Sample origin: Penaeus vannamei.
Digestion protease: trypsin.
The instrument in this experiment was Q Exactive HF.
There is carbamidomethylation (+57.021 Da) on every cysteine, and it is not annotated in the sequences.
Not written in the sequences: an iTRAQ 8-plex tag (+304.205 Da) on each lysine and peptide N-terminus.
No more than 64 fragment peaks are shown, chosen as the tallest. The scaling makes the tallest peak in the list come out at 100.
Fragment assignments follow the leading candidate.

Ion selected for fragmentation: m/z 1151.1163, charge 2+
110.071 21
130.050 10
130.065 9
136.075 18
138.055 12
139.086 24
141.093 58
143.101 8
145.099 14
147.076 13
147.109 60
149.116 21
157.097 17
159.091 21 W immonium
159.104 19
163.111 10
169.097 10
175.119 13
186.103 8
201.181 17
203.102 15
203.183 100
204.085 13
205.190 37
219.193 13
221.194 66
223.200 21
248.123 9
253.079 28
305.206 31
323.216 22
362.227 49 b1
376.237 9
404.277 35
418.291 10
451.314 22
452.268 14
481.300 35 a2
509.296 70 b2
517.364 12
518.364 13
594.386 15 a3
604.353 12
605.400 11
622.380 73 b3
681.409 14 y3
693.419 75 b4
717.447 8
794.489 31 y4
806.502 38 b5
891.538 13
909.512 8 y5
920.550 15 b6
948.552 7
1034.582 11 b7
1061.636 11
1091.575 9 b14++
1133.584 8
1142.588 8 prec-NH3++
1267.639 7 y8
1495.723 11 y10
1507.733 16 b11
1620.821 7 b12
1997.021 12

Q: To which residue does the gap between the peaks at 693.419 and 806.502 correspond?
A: The peaks are 113.083 apart, matching leucine or isoleucine (L/I) with residue mass 113.084.

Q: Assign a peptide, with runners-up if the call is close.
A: GFLAINNDGWDLKET
Confidence: near certain, 99%

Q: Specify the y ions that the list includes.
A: y3, y4, y5, y8 and y10.